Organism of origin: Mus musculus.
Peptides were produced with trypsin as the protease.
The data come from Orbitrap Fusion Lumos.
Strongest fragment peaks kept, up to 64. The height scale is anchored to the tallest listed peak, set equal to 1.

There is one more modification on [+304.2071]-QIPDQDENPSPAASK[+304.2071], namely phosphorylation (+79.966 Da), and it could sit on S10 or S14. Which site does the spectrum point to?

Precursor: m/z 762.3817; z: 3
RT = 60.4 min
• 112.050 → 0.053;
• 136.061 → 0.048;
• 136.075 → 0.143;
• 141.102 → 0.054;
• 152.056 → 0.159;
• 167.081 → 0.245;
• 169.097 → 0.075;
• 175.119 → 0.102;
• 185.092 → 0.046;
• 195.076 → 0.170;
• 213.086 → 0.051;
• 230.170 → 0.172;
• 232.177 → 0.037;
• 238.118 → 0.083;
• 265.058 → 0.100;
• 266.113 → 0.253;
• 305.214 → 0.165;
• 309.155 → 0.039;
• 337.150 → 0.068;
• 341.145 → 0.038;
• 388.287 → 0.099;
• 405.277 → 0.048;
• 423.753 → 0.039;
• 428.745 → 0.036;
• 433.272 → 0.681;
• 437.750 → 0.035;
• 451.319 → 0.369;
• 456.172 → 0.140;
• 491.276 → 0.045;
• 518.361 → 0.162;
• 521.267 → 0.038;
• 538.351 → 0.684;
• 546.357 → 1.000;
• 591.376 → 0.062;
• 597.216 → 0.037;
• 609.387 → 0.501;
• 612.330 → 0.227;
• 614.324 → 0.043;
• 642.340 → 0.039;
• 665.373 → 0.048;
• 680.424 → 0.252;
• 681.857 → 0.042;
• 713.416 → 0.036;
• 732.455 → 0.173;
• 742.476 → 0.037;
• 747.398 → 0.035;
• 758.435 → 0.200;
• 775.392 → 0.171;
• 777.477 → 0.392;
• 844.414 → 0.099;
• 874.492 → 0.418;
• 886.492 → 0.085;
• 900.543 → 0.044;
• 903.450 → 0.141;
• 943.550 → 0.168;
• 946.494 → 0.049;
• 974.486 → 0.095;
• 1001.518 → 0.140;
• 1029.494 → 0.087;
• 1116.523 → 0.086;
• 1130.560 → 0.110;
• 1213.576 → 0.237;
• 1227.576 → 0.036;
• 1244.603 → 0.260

When tested against y2+ at 538.351, y3+ at 609.387 and y5+ at 777.477, the placement at S10 holds and the placement at S14 does not. The site is S10, and the peptide is written [+304.2071]-QIPDQDENPS[+79.9663]PAASK[+304.2071].

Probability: 0.99
Peak labels: 141.10 internal PA-CO; 169.10 internal PA; 185.09 internal PD-CO; 213.09 internal PD; 265.06 internal PS[+79.9663]; 305.21 whole tag; 341.15 internal PDQ; 405.28 a1+; 423.75 y6-H3PO4++; 433.27 b1+; 451.32 y1+; 456.17 internal PDQD; 518.36 a2+; 521.27 y7++; 538.35 y2+; 546.36 b2+; 591.38 y3-H2O+; 609.39 y3+; 680.42 y4+; 758.44 b4+; 777.48 y5+; 886.49 b5+; 943.55 y7-H3PO4+; 1001.52 b6+; 1130.56 b7+; 1227.58 b8-NH3+; 1244.60 b8+